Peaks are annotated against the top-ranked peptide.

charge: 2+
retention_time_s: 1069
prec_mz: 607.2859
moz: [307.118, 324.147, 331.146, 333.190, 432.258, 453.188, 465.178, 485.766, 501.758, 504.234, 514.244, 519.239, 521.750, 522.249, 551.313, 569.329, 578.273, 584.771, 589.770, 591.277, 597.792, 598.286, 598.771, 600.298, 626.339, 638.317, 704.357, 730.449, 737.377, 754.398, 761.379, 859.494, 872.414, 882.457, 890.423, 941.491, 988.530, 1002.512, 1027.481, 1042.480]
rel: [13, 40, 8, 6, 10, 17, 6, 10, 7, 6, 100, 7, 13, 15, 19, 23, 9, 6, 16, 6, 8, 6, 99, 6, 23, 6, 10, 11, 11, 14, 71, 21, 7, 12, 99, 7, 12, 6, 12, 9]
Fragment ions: 333.190 -> y3 +ASR | 591.277 -> y5 +EE | 704.357 -> y6 +L | 761.379 -> y7 +G | 890.423 -> y8 +E | 1027.481 -> y9 +H | 514.244 -> y9^2 | 324.147 -> b2 +WH | 453.188 -> b3 +E | 872.414 -> y8-H2O | 598.771 -> precursor-NH3^2
ID: WHEGLEEASR
Reliability: almost certain, 99%
Modifications: none
Chemical formula: C52H76N16O18
Calculated monoisotopic mass: 1212.5523 Da
Error: +4.0 ppm
Intensity explained: 60%
Cleavages seen: 6 of 9
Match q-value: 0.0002
Observed mass: 1212.557 Da

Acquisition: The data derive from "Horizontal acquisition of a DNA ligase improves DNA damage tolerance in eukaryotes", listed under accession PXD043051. Source species: Adineta vaga. Soluble protein extraction by Dounce lysis, dialysis, FASP tryptic digestion, nanoUHPLC (C18 25 cm) on timsTOF Pro (Bruker) nanoLC-MS/MS. Recorded for this sample: material: whole animal soluble protein extract. Proteins were cut into peptides with trypsin. The instrument was timsTOF Pro.